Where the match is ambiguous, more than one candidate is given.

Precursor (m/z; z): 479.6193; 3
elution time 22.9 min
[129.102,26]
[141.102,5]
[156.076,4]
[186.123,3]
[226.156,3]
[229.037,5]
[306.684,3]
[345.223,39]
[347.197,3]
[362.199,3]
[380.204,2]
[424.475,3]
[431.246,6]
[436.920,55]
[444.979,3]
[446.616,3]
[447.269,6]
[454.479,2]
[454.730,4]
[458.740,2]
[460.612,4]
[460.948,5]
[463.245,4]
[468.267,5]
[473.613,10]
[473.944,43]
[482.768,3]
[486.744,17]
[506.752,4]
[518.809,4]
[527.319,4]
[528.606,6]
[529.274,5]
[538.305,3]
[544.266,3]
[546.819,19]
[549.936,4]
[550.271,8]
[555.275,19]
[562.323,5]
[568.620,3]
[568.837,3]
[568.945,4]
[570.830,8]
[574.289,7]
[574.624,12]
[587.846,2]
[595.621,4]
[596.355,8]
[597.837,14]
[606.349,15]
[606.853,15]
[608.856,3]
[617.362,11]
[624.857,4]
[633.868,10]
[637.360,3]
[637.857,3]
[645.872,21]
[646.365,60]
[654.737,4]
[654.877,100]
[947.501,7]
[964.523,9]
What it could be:
1) KPASPARRLDLRG | 90%
Calculated mass: 1435.8372 Da; Mass error: -0.8 ppm; Share of listed intensity explained: 61%; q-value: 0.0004; Protein's organism: Homo sapiens; Residues the ladder does not order: P5-D10, L11-G13
Marked peaks:
y3 345.223
y9²⁺ 527.319
y10²⁺ 570.830
y11²⁺ 606.349
y12²⁺ 654.877
y12³⁺ 436.920
b2 226.156
b10²⁺ 546.819
y9-NH3²⁺ 518.809
y10-NH3²⁺ 562.323
y11-NH3²⁺ 597.837
y12-H2O²⁺ 645.872
y12-NH3²⁺ 646.365
b10-NH3²⁺ 538.305
parent-H2O³⁺ 473.613
parent-NH3³⁺ 473.944
y11²⁺ M+1 606.853

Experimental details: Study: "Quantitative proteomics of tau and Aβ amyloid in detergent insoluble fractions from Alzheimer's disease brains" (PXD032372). This one is from Homo sapiens. Sample details: material: frontal cortex; clinical group: Alzheimer's disease. Digest: Lys-N. Instrument = Orbitrap Eclipse; fragmentation = HCD.